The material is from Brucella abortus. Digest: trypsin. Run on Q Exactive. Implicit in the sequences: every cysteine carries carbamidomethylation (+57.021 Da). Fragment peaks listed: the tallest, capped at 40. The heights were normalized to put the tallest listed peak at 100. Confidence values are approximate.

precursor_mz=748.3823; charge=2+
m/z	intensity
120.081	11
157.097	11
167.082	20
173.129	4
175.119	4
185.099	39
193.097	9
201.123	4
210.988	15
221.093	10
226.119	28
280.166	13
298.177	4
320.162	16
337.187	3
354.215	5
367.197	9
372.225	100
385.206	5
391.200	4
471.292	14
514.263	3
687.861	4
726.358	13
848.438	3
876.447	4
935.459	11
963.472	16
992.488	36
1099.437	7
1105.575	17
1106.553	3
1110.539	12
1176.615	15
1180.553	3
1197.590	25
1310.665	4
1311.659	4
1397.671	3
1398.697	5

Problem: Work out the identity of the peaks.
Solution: 175.119 y(1), 848.438 y(7), 935.459 y(8), 992.488 y(9), 1105.575 y(10), 1176.615 y(11), 221.093 b(2), 320.162 b(3), 391.200 b(4), 193.097 a(2)

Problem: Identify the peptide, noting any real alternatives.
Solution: GYVALGSSIQDMVR
Certainty: high
Likely interfering peptide: PSISFSEFEVPQK/2 at m/z 747.88, with 298.177 b(3), 372.225 y(3), 471.292 y(4), 876.447 y(7), 1197.590 y(10), 1310.665 y(11)